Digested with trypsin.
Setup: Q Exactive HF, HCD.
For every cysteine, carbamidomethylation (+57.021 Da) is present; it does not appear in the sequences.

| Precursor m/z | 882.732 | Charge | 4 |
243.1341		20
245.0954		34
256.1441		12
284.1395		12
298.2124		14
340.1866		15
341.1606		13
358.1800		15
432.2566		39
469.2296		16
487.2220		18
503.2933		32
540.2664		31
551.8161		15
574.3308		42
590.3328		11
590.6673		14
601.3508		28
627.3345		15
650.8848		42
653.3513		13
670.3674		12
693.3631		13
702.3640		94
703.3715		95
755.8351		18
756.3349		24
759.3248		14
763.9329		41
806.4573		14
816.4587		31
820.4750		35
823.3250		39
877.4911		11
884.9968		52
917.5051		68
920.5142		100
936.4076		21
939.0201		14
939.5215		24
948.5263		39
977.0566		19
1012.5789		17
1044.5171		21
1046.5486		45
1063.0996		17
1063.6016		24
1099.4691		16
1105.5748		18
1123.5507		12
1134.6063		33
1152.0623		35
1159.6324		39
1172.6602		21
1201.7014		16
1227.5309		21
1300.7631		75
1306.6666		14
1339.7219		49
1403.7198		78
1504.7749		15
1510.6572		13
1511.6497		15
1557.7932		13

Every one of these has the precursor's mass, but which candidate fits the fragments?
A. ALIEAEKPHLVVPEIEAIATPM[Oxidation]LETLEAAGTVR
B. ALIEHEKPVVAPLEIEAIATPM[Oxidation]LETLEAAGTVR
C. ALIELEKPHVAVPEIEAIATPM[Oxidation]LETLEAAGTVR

The peptide is ALIEAEKPHLVVPEIEAIATPM[Oxidation]LETLEAAGTVR (A). Matched b and y fragment ions: 27 for A, 22 for B and 25 for C.

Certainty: very high
Labelled peaks: 432.2566 = y4, 503.2933 = y5, 574.3308 = y6, 703.3715 = y7, 816.4587 = y8, 917.5051 = y9, 1046.5486 = y10, 1159.6324 = y11, 1306.6666 = y12, 1403.7198 = y13, 702.3640 = y13^2, 1504.7749 = y14, 298.2124 = b3, 627.3345 = b6, 551.8161 = b10^2, 1201.7014 = b11, 601.3508 = b11^2, 1300.7631 = b12, 650.8848 = b12^2, 763.9329 = b14^2, 820.4750 = b15^2, 884.9968 = b16^2, 590.3328 = b16^3, 920.5142 = b17^2, 977.0566 = b18^2, 1012.5789 = b19^2, 1063.0996 = b20^2, 1339.7219 = y13-CH4SO, 670.3674 = y13-CH4SO^2, 693.3631 = y13-H2O^2, 1557.7932 = y15-H2O, 1105.5748 = y21-H2O^2, 243.1341 = internal IE, 245.0954 = internal PM[Oxidation], 340.1866 = internal PEI, 358.1800 = internal PM[Oxidation]L, 469.2296 = internal PEIE, 487.2220 = internal PM[Oxidation]LE, 540.2664 = internal PEIEA, 653.3513 = internal PEIEAI, 590.6673 = b16^3+i, 1063.6016 = b20^2+i